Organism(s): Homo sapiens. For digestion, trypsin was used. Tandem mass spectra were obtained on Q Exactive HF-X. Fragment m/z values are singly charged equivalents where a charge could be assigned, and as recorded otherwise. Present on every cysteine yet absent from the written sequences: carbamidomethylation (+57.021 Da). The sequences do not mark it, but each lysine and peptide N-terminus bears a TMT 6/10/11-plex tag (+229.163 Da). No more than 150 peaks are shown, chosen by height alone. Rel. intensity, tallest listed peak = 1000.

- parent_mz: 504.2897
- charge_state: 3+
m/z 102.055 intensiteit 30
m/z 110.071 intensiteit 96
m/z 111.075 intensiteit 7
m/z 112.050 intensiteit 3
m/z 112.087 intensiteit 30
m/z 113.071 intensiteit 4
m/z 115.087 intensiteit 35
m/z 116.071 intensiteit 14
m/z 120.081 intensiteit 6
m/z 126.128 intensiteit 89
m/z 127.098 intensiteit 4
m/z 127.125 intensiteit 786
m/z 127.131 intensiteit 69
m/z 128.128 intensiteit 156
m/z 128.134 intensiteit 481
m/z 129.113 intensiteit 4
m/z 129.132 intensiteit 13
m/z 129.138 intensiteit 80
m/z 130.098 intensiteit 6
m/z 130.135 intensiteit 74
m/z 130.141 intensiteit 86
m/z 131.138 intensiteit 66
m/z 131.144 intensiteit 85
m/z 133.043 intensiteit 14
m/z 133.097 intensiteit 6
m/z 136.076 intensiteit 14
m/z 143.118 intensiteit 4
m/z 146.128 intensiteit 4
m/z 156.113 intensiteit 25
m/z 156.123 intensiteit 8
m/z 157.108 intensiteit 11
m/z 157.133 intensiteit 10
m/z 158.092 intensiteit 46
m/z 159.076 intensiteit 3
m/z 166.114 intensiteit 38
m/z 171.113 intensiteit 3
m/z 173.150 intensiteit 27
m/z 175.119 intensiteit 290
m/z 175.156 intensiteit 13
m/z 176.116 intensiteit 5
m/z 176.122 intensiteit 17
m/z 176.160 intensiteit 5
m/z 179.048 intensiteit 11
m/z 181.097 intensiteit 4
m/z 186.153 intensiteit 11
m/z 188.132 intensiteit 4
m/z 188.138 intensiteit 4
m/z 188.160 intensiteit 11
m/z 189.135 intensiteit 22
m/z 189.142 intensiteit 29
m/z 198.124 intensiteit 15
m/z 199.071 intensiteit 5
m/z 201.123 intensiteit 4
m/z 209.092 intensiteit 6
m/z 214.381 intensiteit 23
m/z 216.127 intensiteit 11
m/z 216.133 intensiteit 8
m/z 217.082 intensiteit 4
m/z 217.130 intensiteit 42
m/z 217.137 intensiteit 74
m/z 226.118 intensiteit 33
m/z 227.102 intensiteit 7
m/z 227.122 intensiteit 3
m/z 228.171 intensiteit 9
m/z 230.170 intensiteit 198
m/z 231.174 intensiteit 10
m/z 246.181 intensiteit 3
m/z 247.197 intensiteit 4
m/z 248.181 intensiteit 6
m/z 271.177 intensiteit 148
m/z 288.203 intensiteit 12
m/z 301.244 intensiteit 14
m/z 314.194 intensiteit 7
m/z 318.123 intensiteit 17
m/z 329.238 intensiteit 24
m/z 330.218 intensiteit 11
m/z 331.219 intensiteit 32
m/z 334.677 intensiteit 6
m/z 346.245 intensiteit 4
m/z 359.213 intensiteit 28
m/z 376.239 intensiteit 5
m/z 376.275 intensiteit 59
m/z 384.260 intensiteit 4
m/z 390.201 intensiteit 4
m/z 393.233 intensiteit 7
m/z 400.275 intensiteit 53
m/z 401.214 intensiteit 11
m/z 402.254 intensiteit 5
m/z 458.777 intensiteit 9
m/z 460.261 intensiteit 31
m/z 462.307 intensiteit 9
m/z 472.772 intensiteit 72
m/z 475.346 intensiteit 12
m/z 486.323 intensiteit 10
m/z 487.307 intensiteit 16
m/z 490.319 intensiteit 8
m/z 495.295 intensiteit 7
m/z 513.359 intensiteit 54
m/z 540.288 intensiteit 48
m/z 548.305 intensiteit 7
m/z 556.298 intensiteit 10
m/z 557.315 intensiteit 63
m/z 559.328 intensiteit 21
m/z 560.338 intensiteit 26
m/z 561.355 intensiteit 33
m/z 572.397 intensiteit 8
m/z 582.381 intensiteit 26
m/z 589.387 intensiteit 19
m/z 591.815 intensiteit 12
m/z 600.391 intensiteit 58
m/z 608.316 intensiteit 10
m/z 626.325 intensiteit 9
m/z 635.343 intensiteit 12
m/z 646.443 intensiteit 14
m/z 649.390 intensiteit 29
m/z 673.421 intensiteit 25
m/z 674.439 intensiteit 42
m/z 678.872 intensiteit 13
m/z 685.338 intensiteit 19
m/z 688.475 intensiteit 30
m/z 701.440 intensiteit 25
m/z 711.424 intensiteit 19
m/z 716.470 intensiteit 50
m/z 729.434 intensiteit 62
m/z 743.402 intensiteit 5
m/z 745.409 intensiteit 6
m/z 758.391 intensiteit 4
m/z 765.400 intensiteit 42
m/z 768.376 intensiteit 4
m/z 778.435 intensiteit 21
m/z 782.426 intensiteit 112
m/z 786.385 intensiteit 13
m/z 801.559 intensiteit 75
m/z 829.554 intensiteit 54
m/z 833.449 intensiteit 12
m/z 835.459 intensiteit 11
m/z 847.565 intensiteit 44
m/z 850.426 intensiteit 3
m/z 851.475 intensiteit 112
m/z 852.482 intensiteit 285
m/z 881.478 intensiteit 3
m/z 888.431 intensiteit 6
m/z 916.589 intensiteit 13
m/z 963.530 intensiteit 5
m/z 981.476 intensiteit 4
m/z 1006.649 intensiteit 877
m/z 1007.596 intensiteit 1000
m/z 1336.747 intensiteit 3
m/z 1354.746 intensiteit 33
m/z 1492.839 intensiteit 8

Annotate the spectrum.
102.055 (E immonium) | 112.087 (R-NH3 immonium) | 126.128 (reporter) | 127.125 (reporter) | 127.131 (reporter) | 128.128 (reporter) | 128.134 (reporter) | 129.113 (R immonium) | 129.132 (reporter) | 129.138 (reporter) | 130.135 (reporter) | 130.141 (reporter) | 131.138 (reporter) | 131.144 (reporter) | 157.108 (y1-H2O) | 158.092 (y1-NH3) | 166.114 (y2++) | 175.119 (y1) | 176.122 (y1 M+1) | 230.170 (whole tag) | 231.174 (whole tag M+1) | 301.244 (a1) | 314.194 (y2-NH3) | 329.238 (b1) | 331.219 (y2) | 334.677 (y5-NH3++) | 400.275 (b2) | 460.261 (y3) | 513.359 (b3) | 540.288 (y4-NH3) | 556.298 (y9++) | 557.315 (y4) | 572.397 (a4) | 582.381 (b4-H2O) | 591.815 (y10++) | 600.391 (b4) | 608.316 (int(PQPER)) | 701.440 (a5) | 711.424 (b5-H2O) | 729.434 (b5) | 765.400 (y6-NH3) | 782.426 (y6) | 981.476 (y8-NH3) | 1336.747 (b10)

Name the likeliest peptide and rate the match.
VALSEPQPERR
Confidence: 99%

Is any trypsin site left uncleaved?
1 missed, following R10.

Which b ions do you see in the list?
b1, b2, b3, b4, b5 and b10.

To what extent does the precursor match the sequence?
The calculated value is m/z 504.2895, and the resulting error is +0.4 ppm.